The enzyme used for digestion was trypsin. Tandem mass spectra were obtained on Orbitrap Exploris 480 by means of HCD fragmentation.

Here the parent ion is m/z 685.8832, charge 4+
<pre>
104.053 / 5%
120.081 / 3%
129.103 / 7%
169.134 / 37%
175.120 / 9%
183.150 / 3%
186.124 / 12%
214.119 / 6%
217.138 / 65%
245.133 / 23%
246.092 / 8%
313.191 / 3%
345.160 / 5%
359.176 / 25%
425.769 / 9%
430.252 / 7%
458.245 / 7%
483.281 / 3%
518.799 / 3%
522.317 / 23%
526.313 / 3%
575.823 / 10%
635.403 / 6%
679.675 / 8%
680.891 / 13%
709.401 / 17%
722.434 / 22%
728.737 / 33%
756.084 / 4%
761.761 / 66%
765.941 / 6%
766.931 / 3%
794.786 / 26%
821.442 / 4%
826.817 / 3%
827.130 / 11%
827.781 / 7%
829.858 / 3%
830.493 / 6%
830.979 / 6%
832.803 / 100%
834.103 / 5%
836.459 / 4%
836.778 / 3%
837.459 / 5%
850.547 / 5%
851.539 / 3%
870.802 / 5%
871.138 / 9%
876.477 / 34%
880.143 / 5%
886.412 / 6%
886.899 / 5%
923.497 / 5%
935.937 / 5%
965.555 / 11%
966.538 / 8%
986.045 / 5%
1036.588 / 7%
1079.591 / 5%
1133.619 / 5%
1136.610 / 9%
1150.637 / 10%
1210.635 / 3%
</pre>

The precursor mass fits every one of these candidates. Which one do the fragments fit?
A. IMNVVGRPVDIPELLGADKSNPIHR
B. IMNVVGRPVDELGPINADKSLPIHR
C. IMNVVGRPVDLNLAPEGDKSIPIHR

B
Matched ions (b and y): 12 for A, 24 for B and 17 for C.

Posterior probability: 99%
Peak assignments: 104.053 (immonium M), 175.120 (y1), 186.124 (internal-NV-CO), 214.119 (internal-NV), 217.138 (a2), 245.133 (b2), 246.092 (internal-MN), 313.191 (internal-NVV), 345.160 (internal-MNV), 359.176 (b3), 425.769 (y7++), 430.252 (a4), 458.245 (b4), 483.281 (y8++), 518.799 (y9++), 522.317 (y4), 575.823 (y10++), 635.403 (y5), 680.891 (y12++), 709.401 (y13++), 722.434 (y6), 728.737 (y20+++), 761.761 (y21+++), 765.941 (y14++), 794.786 (y22+++), 832.803 (y23+++), 876.477 (y24+++), 965.555 (y8), 986.045 (y18++), 1036.588 (y9), 1133.619 (y10-NH3), 1150.637 (y10), 1210.635 (b11)